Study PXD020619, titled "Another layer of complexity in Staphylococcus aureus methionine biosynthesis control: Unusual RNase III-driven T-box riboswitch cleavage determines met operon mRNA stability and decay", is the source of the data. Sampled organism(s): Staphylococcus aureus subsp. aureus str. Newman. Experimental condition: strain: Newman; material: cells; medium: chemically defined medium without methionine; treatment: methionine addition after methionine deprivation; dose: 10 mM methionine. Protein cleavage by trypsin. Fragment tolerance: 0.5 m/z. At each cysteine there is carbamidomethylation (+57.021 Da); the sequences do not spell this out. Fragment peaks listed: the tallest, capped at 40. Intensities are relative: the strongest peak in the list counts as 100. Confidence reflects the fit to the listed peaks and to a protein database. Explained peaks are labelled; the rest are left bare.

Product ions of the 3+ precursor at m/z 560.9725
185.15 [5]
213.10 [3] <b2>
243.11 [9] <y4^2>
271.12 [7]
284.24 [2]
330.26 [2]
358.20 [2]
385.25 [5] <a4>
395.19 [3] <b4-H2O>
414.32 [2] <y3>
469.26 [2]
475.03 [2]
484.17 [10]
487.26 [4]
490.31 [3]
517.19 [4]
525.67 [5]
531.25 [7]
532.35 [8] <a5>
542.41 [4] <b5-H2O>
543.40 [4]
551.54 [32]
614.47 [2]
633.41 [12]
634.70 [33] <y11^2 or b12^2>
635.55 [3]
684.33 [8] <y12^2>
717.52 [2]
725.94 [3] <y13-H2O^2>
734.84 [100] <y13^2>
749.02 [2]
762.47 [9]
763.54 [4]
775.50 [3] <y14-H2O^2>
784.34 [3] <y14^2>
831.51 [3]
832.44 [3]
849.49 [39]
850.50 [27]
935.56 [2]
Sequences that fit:
1) LVTVFAGQDK[Label:13C(6)15N(2)]EATQR[Label:13C(6)15N(4)] [99%]
Monoisotopic mass: 1679.8962 Da
Precursor error: -0.3 ppm
Bond coverage: 5 of 14
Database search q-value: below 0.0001
Protein: Bacilliredoxin SAV1514 (SAV1514, Q99TX9)
Precursor neutral mass: 1679.896 Da
Stretches of unproven order: V4-E11, T13-R15